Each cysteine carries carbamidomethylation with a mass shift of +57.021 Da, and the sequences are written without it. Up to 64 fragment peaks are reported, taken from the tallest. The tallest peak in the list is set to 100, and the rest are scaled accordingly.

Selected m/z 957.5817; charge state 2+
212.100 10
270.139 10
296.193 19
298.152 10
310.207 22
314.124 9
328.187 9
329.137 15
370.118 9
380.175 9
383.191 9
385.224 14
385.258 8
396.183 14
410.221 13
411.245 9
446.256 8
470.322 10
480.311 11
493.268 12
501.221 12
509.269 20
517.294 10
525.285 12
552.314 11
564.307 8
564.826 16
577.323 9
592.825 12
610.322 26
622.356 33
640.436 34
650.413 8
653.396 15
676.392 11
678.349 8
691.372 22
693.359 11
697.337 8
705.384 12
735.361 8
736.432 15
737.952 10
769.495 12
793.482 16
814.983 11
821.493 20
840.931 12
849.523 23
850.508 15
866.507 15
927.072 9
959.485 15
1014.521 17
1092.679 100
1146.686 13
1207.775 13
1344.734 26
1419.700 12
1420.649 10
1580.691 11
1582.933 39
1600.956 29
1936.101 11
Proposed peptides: no peptide assigned

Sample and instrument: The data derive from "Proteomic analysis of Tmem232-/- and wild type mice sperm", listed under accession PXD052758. Source species: Mus musculus. Sample conditions: material: sperm from caudal epididymis; time: 8 weeks old; multiplexed genotypes: Tmem232 knockout and wild type. The peptides come from proteins digested with trypsin. Instrument | timsTOF Pro. The software merged each recognised isotope cluster into one peak at charge 1.